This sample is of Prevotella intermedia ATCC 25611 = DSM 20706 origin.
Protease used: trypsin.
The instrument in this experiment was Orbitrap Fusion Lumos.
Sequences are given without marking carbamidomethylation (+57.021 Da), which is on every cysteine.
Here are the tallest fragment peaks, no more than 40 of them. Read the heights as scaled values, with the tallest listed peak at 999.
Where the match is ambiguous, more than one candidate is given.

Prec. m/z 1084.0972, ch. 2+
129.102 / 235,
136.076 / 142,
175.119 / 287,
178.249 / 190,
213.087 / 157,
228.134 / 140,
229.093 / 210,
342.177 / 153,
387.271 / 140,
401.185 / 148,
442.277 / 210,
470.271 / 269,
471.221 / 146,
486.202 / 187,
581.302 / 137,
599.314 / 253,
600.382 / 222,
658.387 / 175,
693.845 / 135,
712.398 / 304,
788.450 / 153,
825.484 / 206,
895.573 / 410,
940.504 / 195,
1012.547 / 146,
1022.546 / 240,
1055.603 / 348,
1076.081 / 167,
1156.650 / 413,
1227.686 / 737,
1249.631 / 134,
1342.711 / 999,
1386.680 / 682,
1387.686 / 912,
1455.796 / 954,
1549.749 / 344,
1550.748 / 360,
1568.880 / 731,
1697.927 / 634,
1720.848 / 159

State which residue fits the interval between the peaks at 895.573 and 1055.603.
Observed 160.030, residue mass 160.031, matched to cysteine (C) with carbamidomethylation.

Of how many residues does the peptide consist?
19 residues in total.

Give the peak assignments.
175.119  y1 +R
600.382  y5
895.573  y8 +PVV
1055.603  y9 +C
1156.650  y10 +T
1227.686  y11 +A
1342.711  y12 +D
1455.796  y13 +I
1568.880  y14 +I
1697.927  y15 +E
470.271  b4
599.314  b5 +E
712.398  b6 +I
825.484  b7 +I
940.504  b8 +D
581.302  b5-H2O
442.277  a4
228.134  internal NI
229.093  internal NN
342.177  internal NNI
471.221  internal NNIE

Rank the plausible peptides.
KNNIEIIDATCPVVLALQR [0.99]
Likely also present: EM[Oxidation]GIGIYPTGGETADVGDLVR (2+, m/z 1083.52): y3 387.271, y6 658.387, y14 1386.680, y15 1549.749